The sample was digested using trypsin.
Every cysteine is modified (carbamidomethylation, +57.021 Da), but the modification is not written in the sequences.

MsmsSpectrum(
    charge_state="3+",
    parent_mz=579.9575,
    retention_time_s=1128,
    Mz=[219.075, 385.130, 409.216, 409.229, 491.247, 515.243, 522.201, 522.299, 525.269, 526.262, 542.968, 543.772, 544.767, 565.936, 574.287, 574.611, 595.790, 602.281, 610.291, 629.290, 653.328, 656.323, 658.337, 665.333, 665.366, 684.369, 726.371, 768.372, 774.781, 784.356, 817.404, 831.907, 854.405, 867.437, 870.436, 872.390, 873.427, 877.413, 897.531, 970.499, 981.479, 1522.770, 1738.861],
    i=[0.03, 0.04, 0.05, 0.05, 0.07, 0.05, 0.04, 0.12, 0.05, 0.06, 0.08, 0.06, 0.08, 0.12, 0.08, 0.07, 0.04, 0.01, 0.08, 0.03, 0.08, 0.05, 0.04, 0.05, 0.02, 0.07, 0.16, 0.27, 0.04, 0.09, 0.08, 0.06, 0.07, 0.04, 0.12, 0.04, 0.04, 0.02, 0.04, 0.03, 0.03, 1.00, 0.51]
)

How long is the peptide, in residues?
Number of residues: 15.

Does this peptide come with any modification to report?
No, nothing to report.

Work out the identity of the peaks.
409.22 → y3 +YAR
522.30 → y4 +I
768.37 → y6 +DM
867.44 → y7 +V
981.48 → y8 +N
491.25 → y8++
726.37 → y12++
1522.77 → y13 +A
515.24 → b5
629.29 → b6 +N
970.50 → b9 +KNV
665.33 → b12++ +DMI
817.40 → y14-NH3++
385.13 → b4-NH3
854.41 → b8-NH3
656.32 → b12-H2O++
574.29 → precursor-NH3+++

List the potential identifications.
SQADINKNVDMIYAR, 99%